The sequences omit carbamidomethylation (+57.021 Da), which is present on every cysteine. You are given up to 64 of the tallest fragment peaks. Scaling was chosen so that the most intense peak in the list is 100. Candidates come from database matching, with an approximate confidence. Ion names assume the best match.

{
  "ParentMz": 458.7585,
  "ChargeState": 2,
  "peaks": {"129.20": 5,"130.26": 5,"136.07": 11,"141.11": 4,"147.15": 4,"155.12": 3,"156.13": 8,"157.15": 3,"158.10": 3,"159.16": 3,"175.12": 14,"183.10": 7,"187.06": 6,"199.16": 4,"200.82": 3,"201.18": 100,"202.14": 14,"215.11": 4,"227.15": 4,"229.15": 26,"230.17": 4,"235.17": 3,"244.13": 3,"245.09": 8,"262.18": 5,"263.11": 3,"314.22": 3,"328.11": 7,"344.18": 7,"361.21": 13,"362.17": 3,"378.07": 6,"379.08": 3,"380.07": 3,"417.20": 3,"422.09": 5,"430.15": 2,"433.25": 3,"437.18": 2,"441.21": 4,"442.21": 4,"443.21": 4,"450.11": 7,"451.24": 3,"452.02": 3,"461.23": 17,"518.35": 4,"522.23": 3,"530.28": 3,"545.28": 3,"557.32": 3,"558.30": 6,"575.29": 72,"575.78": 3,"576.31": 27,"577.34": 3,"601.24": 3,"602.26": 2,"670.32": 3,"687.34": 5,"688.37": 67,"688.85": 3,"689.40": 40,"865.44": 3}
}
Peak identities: a2 201.18, y5 575.29, y6 688.37, b2 229.15, y1 175.12, y3 361.21, y2-NH3 245.09, y3-NH3 344.18, y5-NH3 558.30, y2 262.18, y4-NH3 443.21, y4-H2O 442.21, y1-NH3 158.10, y3 isotope 362.17, y2-H2O 244.13, y6-H2O 670.32, a3 314.22, y5-H2O 557.32
First choice: DIIDVVSR
Probability: 99%
Monoisotopic mass: 915.5025 Da | Error: -0.1 ppm | Share of listed intensity explained: 56% | Neutral mass: 915.502 Da | Order not shown by the fragments: D1-I2, D4-V5

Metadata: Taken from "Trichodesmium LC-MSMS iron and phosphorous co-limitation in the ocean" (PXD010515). The sample was sourced from Trichodesmium erythraeum IMS101. The sample: strain: IMS101. Digestion was done with trypsin. Tandem mass spectra were obtained on Orbitrap Fusion. Fragment masses are of low resolution, good to about 0.5 m/z.